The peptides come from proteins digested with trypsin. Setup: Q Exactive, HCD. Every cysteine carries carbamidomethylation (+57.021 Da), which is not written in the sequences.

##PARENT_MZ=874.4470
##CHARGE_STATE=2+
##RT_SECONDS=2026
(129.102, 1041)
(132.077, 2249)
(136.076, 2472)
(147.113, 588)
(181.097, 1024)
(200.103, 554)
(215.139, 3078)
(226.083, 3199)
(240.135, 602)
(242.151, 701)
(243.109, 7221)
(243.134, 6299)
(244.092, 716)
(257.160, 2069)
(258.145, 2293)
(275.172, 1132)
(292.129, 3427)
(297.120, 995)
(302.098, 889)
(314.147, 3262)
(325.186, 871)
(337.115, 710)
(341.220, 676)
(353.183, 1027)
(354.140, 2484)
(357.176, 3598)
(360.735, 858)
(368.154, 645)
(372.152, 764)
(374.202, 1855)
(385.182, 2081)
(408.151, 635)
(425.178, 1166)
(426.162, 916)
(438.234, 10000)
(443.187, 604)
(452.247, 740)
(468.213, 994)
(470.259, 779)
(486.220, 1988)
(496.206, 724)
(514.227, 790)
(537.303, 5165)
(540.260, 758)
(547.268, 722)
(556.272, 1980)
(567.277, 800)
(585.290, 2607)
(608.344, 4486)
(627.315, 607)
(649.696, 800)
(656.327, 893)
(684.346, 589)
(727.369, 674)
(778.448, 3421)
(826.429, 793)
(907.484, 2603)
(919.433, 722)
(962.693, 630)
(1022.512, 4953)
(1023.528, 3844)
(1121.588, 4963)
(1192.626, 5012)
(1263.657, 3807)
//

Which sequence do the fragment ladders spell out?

Precursor (2+) at m/z 874.4470: neutral mass 1746.879 Da.

y series | from C-terminus | start H2O + H+ (19.018):
y1 147.113: +128.095 = K
y2 275.172: +128.059 = Q
y3 438.234: +163.062 = Y
y4 537.303: +99.069 = V
y5 608.344: +71.041 = A
y7 778.448: +170.104 = a gap that may be A + V, or G + L/I (this step gives no order)
y8 907.484: +129.036 = E
y9 1022.512: +115.028 = D
y10 1121.588: +99.076 = V
y11 1192.626: +71.038 = A
y12 1263.657: +71.031 = A
Remainder from the last y ion to MH+: 484.23 = a gap that this step does not resolve

The b series goes from the N-terminus, and its starting value is a proton (1.007):
b2 243.134: +242.127 = a gap that may be E + L/I, or K + N (this step gives no order)
b3 357.176: +114.042 = N
b5 556.272: +199.096 = a gap that may be A + Q (this step gives no order)
b6 627.315: +71.043 = A

Across the two ladders, b 357.176 to the complement of y 1263.657: 128.06 = Q

From these steps alone: <gap 242.127>NQAAVDE<gap 170.104>AVYQK.

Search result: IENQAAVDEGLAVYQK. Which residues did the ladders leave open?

242.127 Da is IE, whose residues add up to 242.127.
170.104 Da is GL, whose residues add up to 170.106.
Calculated mass 1746.879 Da; observed 1746.879 Da.

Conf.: 99%
Assignments: y1-H2O 129.10, imm Y 136.08, y1 147.11, int. QA 200.10, a2 215.14, int. EN-H2O 226.08, int. AAV 242.15, int. NQ 243.11, b2 243.13, int. EN 244.09, y2-H2O 257.16, y2-NH3 258.15, y2 275.17, int. YQ 292.13, int. DEG 302.10, int. NQA 314.15, int. GLAV 341.22, int. ENQ-H2O 354.14, b3 357.18, int. ENQ 372.15, int. NQAA 385.18, y3 438.23, int. ENQA 443.19, b4-NH3 468.21, y4 537.30, b5 556.27, y5 608.34, b6 627.32, y7 778.45, y8 907.48, y9 1022.51, y10 1121.59, y11 1192.63, y12 1263.66